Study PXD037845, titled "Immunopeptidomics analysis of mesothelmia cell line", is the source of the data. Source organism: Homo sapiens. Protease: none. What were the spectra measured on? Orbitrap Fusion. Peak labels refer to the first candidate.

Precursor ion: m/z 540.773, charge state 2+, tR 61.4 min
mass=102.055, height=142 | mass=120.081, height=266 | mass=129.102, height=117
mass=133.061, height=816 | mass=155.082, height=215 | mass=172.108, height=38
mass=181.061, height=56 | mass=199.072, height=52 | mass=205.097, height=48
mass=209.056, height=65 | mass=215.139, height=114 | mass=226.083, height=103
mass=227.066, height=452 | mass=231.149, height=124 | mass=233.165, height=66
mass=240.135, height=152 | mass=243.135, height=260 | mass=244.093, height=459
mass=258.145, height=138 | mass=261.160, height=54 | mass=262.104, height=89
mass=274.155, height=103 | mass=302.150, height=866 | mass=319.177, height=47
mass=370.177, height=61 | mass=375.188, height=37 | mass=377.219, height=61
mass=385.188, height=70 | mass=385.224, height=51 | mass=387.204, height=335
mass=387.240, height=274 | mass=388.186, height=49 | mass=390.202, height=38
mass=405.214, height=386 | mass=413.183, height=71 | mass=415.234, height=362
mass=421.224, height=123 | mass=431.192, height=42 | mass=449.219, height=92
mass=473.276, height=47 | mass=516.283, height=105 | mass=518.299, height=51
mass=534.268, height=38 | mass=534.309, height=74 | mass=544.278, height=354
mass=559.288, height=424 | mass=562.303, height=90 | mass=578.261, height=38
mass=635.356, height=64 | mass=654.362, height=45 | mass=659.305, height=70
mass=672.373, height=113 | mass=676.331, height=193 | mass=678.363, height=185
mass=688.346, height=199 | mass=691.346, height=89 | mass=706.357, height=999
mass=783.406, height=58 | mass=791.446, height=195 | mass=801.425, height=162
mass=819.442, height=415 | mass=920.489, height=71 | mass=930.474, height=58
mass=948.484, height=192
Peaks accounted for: y1 (133.061), y2 (262.104), y3 (375.188), y6 (676.331), b2 (258.145), b3 (405.214), b5 (559.288), b6 (706.357), b7 (819.442), b8 (948.484), y2-H2O (244.093), y6-NH3 (659.305), b2-H2O (240.135), b3-H2O (387.204), b3-NH3 (388.186), b6-H2O (688.346), b7-H2O (801.425), b8-H2O (930.474), a3 (377.219), a6 (678.363), a7 (791.446), a8 (920.489), int. PG (155.082), int. GF (205.097), int. LE-CO (215.139), int. FL-CO (233.165), int. LE (243.135), int. FL (261.160), int. FPG (302.150), int. FLE (390.202), int. PGFL (415.234), int. EFPG (431.192), int. FPGF (449.219), int. PGFLE (544.278), E immonium (102.055), F immonium (120.081)
Suggested sequence: KEFPGFLEN, probability 0.99
Chemical formula: C51H73N11O15; Calculated monoisotopic mass: 1079.5288 Da; Explained intensity: 77%; Source protein: Protein S100-A10 (S100A10, P60903); Location: 37-45; Protein's organism: Homo sapiens; Precursor neutral mass: 1079.531 Da; Order taken from the database: K1-E2, P4-G5